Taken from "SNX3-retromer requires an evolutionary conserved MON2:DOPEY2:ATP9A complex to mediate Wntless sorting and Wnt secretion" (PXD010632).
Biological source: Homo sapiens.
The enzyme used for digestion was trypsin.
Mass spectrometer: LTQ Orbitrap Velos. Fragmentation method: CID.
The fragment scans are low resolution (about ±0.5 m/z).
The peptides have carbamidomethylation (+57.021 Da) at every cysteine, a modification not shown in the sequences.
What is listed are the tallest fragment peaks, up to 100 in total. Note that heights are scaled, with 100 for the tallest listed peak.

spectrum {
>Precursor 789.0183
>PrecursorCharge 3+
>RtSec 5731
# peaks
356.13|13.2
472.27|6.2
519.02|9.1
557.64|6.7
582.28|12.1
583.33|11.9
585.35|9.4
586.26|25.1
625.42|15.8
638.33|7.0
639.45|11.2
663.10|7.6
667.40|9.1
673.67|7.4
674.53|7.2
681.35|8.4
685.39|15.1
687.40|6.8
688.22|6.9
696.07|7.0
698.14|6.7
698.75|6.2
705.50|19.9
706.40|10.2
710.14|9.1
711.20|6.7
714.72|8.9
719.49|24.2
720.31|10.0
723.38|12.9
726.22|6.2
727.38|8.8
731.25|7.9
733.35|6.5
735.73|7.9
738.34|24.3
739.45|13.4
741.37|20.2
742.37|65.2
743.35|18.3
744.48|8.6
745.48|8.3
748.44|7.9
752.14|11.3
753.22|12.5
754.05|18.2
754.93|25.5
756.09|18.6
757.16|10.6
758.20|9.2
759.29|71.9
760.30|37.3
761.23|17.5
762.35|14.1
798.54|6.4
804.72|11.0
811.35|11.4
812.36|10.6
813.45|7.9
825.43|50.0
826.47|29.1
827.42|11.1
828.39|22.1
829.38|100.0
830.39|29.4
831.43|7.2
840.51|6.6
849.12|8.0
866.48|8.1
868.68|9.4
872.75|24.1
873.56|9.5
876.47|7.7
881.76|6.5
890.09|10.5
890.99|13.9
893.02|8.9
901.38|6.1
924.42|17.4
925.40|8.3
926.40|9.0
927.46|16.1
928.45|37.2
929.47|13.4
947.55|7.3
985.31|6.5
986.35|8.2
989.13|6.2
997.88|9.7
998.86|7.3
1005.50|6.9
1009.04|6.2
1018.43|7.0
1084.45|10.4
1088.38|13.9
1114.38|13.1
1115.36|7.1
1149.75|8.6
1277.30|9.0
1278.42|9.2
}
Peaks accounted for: 472.27 -> y3 +TWR[Label:13C(6)15N(4)] | 586.26 -> y4 +N | 685.39 -> y5 +V | 742.37 -> y6 +G | 829.38 -> y7 +S | 928.45 -> y8 +V | 1088.38 -> y9 +C | 759.29 -> b7 | 985.31 -> b9 +PE | 1114.38 -> b10 +E | 557.64 -> b10^2 | 639.45 -> b11^2 +Y | 719.49 -> b12^2 +C | 947.55 -> b17^2 | 997.88 -> b18^2 +T | 811.35 -> y7-18 | 731.25 -> a7 | 828.39 -> a8 | 743.35 -> y6 isotope | 760.30 -> b7 isotope | 830.39 -> y7 isotope | 929.47 -> y8 isotope | 1115.36 -> b10 isotope
Proposed peptide: FGSHCGIPEEYCVSGVNTWR[Label:13C(6)15N(4)] (99%)
Mass error: +1.7 ppm
Cleavages seen: 11 of 19
Source protein: Myoferlin (MYOF, Q9NZM1)
Taxon: Homo sapiens
Observed mass: 2364.033 Da